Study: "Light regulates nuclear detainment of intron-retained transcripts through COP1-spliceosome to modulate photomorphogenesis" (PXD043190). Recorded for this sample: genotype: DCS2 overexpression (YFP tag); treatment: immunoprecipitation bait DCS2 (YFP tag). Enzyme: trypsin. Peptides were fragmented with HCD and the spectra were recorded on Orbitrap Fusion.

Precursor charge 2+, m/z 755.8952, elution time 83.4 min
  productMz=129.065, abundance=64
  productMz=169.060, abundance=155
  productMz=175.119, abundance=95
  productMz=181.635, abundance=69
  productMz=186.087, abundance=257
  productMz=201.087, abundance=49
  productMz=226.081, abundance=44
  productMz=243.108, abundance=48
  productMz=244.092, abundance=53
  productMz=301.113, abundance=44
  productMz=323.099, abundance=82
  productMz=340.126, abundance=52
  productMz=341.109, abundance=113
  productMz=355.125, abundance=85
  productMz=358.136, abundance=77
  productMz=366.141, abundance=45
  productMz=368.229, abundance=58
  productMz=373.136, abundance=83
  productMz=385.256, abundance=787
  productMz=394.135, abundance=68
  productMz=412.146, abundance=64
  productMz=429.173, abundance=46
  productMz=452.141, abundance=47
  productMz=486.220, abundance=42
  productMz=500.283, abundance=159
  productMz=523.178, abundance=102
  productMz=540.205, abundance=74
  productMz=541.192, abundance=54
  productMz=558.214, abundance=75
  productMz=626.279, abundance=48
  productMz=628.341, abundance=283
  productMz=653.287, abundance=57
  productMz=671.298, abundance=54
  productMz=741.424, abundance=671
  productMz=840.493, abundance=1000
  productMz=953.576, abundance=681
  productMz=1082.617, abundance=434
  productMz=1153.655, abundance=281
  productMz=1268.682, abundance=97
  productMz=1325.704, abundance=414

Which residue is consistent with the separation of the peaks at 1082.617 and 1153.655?
A residue mass of 71.037, that of alanine (A), matches the observed gap of 71.038.

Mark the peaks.
- 840.49: y7
- 385.26: y3
- 953.58: y8
- 741.42: y6
- 1082.62: y9
- 1325.70: y12
- 628.34: y5
- 1153.66: y10
- 186.09: b2
- 500.28: y4
- 169.06: b2-NH3
- 341.11: b4-NH3
- 1268.68: y11
- 175.12: y1
- 373.14: internal GDAE
- 358.14: b4
- 558.21: b6
- 540.21: b6-H2O
- 412.15: b5-NH3
- 368.23: y3-NH3
- 653.29: b7-H2O
- 671.30: b7
- 541.19: b6-NH3
- 244.09: internal QD
- 340.13: b4-H2O
- 201.09: internal AE
- 243.11: b3
- 429.17: b5
- 226.08: b3-NH3
- 301.11: internal QGD

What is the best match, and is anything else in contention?
GQGDAEIVLQDPLR [very high, 99%]

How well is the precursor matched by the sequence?
Referenced to the computed m/z of 755.8966, the error is -1.9 ppm.

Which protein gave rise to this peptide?
Cytochrome f (petA, P56771), residues 272 to 285 (shared; other genes: 1).